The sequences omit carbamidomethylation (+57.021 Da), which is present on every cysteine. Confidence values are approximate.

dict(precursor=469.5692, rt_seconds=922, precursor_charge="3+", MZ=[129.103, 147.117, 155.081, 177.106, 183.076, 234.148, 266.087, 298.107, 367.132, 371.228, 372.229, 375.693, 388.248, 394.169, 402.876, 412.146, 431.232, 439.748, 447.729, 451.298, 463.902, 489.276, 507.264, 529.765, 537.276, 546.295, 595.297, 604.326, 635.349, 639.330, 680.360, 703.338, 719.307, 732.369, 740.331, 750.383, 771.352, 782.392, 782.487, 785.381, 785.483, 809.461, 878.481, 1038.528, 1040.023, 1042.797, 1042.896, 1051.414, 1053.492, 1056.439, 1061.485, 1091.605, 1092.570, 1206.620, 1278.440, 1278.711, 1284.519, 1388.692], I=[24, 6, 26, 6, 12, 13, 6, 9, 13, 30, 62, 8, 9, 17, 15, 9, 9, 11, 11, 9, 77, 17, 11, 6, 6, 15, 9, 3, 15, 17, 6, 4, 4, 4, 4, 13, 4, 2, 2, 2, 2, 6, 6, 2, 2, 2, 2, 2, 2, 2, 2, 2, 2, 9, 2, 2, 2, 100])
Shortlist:
* EADNVKDKLCSK (0.99)
Mods: only the fixed ones
Calculated mass: 1405.6871 Da
Backbone bonds with an ion: 10 of 11
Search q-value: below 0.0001
From protein: Protein canopy homolog 2 (CNPY2, Q9Y2B0)
Matched peaks:
463.902 → precursor-NH3³⁺
129.103 → y1-H2O
394.169 → y3
489.276 → y8²⁺
639.330 → y11²⁺
402.876 → y10³⁺
546.295 → y9²⁺
635.349 → y5
234.148 → y2
750.383 → y6
183.076 → b2-H2O
507.264 → y4
439.748 → y7²⁺
298.107 → b3-H2O
412.146 → b4-H2O
431.232 → y7-NH3²⁺
595.297 → y10-NH3²⁺
1206.620 → y10
375.693 → y6²⁺
878.481 → y7
732.369 → y6-H2O
1091.605 → y9

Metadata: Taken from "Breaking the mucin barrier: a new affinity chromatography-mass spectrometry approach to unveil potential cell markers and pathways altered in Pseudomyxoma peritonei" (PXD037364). The study's record names Homo sapiens and Trypanosoma cruzi cruzi. The digestion used trypsin. What were the spectra measured on? TripleTOF 6600.